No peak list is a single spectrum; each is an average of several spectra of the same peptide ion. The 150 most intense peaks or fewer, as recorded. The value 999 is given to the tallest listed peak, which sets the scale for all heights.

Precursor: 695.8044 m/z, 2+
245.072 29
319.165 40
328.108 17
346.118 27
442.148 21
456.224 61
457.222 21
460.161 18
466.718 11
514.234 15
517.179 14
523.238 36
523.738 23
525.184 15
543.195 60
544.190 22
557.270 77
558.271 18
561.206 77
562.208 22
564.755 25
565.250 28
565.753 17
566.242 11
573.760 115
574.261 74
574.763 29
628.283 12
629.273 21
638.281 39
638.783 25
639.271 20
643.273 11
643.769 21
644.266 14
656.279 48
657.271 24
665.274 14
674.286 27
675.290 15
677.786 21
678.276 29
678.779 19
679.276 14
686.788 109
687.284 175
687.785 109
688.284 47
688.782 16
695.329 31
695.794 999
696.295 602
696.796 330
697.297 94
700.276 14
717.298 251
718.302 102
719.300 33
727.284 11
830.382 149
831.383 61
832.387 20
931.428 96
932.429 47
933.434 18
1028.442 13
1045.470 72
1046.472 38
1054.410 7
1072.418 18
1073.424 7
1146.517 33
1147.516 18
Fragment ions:
- y3+ +GSR, 319.165
- y4+ +H, 456.224
- y5+ +T, 557.270
- y6+ +C[Carbamidomethyl], 717.298
- y7+ +I, 830.382
- y8+ +T, 931.428
- y9+ +N, 1045.470
- y9++, 523.238
- y10+ +T, 1146.517
- y10++, 573.760
- y11++ +E, 638.281
- b2+ +DE, 245.072
- b3+ +T, 346.118
- b4+ +N, 460.161
- b5+ +T, 561.206
- b6+ +I, 674.286
- b9+ +C[Carbamidomethyl]TH, 1072.418
- y6-NH3+, 700.276
- y9-NH3+, 1028.442
- y9-H2O++, 514.234
- y10-H2O++, 564.755
- y10-NH3++, 565.250
- y11-H2O++, 629.273
- b3-H2O+, 328.108
- b4-H2O+, 442.148
- b5-H2O+, 543.195
- b6-H2O+, 656.279
- b9-H2O+, 1054.410
- p-H2O++, 686.788
- p-NH3++, 687.284
- p++, 695.794
- y4+ M+1, 457.222
- y9++ M+1, 523.738
- b5-H2O+ M+1, 544.190
- y5+ M+1, 558.271
- b5+ M+1, 562.208
- y10-NH3++ M+1, 565.753
- y10++ M+1, 574.261
- y10++ M+2, 574.763
- y11++ M+1, 638.783
- b6-H2O+ M+1, 657.271
- b6+ M+1, 675.290
- p-NH3++ M+1, 687.785
- p-NH3++ M+2, 688.284
- p-NH3++ M+3, 688.782
- p++ M+1, 696.295
- p++ M+2, 696.796
- p++ M+3, 697.297
- y6+ M+1, 718.302
- y6+ M+2, 719.300
- y7+ M+1, 831.383
- y7+ M+2, 832.387
- y8+ M+1, 932.429
- y8+ M+2, 933.434
- y9+ M+1, 1046.472
- b9+ M+1, 1073.424
- y10+ M+1, 1147.516
Putative IDs:
#1 DETNTIC[Carbamidomethyl]THGSR [99%]
Formula: C53H87N19O23S | Explained intensity: 94% | Cleavages seen: 9 of 11 | Order taken from the database: G10-R12

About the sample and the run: Sample: Zea mays. The experiment used CID for fragmentation.